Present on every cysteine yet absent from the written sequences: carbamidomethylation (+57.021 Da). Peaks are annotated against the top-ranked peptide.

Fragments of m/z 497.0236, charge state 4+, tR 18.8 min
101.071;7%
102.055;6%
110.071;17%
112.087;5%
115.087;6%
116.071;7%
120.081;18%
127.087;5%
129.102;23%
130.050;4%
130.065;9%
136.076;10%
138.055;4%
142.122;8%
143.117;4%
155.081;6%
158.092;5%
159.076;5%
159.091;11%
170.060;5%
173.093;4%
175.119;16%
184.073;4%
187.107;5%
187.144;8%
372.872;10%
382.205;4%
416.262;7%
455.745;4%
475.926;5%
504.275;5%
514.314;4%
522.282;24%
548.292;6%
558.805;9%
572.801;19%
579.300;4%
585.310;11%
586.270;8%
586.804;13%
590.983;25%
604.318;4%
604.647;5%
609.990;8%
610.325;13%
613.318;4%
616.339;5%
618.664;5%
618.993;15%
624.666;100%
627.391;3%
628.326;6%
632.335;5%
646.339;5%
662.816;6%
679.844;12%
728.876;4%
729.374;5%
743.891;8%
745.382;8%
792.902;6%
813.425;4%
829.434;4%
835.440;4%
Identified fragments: 175.119 y1; 416.262 y3; 616.339 y5; 745.382 y6; 522.282 y9^2; 586.804 y10^2; 679.844 y11^2; 743.891 y12^2; 548.292 y13^3; 590.983 y14^3; 624.666 y15^3; 627.391 b5; 604.318 b15^3; 158.092 y1-17; 813.425 y13-17^2; 187.144 a2; 101.071 immonium Q; 102.055 immonium E; 112.087 immonium R-17; 159.091 immonium W; 604.647 b15^3 iso1
Match: ITQRKWEAAREAEQLR (confidence 99%)
Modifications: none
Formula: C85H141N29O26
Error: +2.5 ppm
Matched intensity: 47%
Precursor neutral mass: 1984.065 Da
Order not shown by the fragments: A8-R10, A12-E13, Q14-L15

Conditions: The material is from Homo sapiens. The sample: strain: EBV-transformed B-lymphoblastoid cell line; material: cells; medium: RPMI with 10% fetal calf serum; extract: HLA-DQ bound peptides, anti-DQ affinity purification and acid elution; method: nano-LC C18, Q Exactive data-dependent acquisition, positive mode. Spectra were acquired by HCD fragmentation.